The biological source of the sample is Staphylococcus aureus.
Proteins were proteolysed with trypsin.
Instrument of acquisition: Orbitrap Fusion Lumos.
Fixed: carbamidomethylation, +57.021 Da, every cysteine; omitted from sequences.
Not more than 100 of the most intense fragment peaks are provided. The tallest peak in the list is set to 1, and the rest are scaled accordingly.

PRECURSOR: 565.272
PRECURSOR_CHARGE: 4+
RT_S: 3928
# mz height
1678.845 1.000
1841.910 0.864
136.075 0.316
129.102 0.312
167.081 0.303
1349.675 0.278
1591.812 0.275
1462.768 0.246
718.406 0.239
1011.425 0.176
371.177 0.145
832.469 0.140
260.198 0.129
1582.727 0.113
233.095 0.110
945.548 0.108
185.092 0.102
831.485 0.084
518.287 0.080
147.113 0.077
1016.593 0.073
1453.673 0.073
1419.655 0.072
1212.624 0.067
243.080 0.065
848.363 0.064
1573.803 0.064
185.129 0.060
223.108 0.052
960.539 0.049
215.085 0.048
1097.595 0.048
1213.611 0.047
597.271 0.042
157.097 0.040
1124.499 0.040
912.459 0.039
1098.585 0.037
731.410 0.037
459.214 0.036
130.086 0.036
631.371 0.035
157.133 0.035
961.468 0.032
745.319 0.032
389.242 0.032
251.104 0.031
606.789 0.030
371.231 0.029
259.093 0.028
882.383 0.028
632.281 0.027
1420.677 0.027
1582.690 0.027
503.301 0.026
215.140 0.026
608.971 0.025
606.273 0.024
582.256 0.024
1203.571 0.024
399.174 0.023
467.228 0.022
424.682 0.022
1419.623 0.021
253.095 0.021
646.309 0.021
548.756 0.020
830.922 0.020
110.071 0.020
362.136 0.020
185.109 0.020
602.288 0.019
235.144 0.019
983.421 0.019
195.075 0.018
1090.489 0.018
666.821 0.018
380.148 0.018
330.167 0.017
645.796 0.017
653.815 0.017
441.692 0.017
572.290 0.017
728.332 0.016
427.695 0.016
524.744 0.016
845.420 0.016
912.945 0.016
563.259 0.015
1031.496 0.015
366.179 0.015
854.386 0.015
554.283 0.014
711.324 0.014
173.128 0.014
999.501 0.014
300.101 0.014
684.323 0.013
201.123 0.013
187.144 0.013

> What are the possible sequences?
#1 EMGVYSELHDHEISIEEIK: 99%

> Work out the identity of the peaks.
147.11 y1+ | 260.20 y2+ | 389.24 y3+ | 518.29 y4+ | 631.37 y5+ | 718.41 y6+ | 831.49 y7+ | 960.54 y8+ | 1097.60 y9+ | 1212.62 y10+ | 1349.68 y11+ | 1462.77 y12+ | 1591.81 y13+ | 1678.85 y14+ | 1841.91 y15+ | 999.50 y17++ | 129.10 y1-H2O+ | 130.09 y1-NH3+ | 371.23 y3-H2O+ | 1573.80 y13-H2O+ | 830.92 y14-H2O++ | 912.46 y15-H2O++ | 912.95 y15-NH3++ | 243.08 b2-H2O+ | 300.10 b3-H2O+ | 399.17 b4-H2O+ | 233.10 a2+ | 157.10 internal-GV | 173.13 internal-IS-CO | 201.12 internal-IS | 223.11 internal-YS-CO | 251.10 internal-YS | 253.10 internal-HD | 259.09 internal-EE | 330.17 internal-SEL | 362.14 internal-YSE-H2O | 366.18 internal-LHD | 380.15 internal-YSE | 459.21 internal-SIEE | 467.23 internal-SELH | 110.07 H immonium | 136.08 Y immonium

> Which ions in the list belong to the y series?
y1, y2, y3, y4, y5, y6, y7, y8, y9, y10, y11, y12, y13, y14, y15 and y17.